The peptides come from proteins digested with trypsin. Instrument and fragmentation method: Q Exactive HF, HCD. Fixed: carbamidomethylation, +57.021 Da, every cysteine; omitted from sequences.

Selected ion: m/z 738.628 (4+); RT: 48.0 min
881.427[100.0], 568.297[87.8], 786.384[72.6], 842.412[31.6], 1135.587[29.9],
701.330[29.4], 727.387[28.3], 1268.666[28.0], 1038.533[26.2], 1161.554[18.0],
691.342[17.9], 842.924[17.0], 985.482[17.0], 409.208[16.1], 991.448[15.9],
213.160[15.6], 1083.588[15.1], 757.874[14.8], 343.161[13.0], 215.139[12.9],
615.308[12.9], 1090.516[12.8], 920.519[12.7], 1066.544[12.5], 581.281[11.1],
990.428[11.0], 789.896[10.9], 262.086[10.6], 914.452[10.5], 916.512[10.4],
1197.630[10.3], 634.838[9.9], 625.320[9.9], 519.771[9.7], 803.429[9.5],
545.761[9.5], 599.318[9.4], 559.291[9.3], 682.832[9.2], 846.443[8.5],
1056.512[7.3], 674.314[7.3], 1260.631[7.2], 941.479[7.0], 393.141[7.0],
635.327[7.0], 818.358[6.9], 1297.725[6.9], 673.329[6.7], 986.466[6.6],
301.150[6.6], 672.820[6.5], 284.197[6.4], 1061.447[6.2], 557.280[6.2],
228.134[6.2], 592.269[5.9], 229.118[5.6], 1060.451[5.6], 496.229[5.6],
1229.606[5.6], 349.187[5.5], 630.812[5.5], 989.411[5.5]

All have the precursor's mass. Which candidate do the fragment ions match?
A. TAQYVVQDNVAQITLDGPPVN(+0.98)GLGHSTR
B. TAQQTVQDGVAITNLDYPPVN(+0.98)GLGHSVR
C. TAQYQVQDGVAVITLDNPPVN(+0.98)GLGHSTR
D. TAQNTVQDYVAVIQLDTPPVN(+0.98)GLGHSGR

Selected: C, TAQYQVQDGVAVITLDNPPVN(+0.98)GLGHSTR. Compare the matched b and y ions: 9 for A, 1 for B, 19 for C and 3 for D.

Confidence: confident
Labelled peaks: 557.28 is y5, 727.39 is y7, 842.41 is y8, 941.48 is y9, 1038.53 is y10, 519.77 is y10^2, 1135.59 is y11, 568.30 is y11^2, 625.32 is y12^2, 682.83 is y13^2, 789.90 is y15^2, 846.44 is y16^2, 301.15 is b3, 592.27 is b5, 691.34 is b6, 991.45 is b9, 1090.52 is b10, 1161.55 is b11, 1260.63 is b12, 559.29 is y11-18^2, 673.33 is b6-18, 674.31 is b6-17, 228.13 is int. GVA, 284.20 is int. AVI, 343.16 is int. VQD, 409.21 is int. PPVN(+0.98)